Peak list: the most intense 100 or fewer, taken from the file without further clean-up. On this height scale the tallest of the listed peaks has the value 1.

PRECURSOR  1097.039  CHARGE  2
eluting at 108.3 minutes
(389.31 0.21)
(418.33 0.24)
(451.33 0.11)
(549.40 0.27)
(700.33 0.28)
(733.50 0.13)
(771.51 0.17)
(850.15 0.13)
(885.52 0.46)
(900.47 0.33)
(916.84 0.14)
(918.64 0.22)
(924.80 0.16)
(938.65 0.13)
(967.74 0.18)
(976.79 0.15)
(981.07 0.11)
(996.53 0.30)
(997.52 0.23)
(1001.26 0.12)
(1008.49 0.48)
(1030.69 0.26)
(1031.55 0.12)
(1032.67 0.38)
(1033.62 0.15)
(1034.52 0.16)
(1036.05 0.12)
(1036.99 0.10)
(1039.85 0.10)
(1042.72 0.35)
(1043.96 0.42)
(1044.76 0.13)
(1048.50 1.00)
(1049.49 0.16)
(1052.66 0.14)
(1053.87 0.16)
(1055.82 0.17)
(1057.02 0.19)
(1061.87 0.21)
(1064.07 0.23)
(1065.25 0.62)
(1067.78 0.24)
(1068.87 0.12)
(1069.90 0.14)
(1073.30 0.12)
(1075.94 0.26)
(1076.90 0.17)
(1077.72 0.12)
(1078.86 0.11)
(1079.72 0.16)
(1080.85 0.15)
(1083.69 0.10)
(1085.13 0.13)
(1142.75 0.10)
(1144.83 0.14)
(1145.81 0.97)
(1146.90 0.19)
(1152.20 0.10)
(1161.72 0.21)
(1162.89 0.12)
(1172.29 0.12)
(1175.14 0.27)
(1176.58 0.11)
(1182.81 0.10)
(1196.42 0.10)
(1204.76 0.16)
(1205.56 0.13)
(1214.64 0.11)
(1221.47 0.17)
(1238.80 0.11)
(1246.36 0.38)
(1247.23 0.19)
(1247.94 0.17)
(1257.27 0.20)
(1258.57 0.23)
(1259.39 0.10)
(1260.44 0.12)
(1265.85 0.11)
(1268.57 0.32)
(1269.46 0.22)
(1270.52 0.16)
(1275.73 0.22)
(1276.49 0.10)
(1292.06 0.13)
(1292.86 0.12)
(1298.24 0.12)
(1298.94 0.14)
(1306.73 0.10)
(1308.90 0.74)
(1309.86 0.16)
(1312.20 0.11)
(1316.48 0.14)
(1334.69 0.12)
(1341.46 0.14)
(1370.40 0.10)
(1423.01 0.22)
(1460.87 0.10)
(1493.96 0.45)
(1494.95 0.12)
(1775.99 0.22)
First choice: [TMTpro]-LSLDGQNIYNAC[Trioxidation]C[Carbamidomethyl]TLR (0.90)
Modified residues: a TMTpro tag on the N-terminus, trioxidation on C12 and carbamidomethylation on C13; Monoisotopic mass: 2192.0526 Da; Bond coverage: 10 of 15; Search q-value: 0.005; Protein: Polypyrimidine tract-binding protein 1 (PTBP1, P26599); Residues: 239-254; Species: Homo sapiens; Order not fixed by the main ion series: S2-D4, G5-Q6, T14-R16
Ions assigned: 1048.50: y8 | 1145.81: b8 | 1308.90: b9 | 885.52: y7 | 1493.96: b11 | 1032.67: b7 | 900.47: b6-H2O | 700.33: y5 | 549.40: y4 | 418.33: b1 | 918.64: b6 | 1775.99: y15 | 1275.73: y10 | 1423.01: b10 | 389.31: y3 | 1161.72: y9 | 1146.90: b8 iso1 | 771.51: y6 | 1049.49: y8 iso1 | 1309.86: b9 iso1 | 1033.62: b7 iso1 | 733.50: b4 | 1494.95: b11 iso1 | 1162.89: y9 iso1 | 1460.87: y12

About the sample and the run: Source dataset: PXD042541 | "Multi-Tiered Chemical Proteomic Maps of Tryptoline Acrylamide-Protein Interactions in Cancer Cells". The sample was sourced from Homo sapiens. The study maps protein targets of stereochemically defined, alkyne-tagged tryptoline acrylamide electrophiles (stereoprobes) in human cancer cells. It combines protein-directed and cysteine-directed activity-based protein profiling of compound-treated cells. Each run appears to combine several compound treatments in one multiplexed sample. Conditions of this sample: strain: Ramos; material: cells. Digest: trypsin. For these spectra the fragmentation method was CID. The fragment scans are low resolution (about ±0.5 m/z).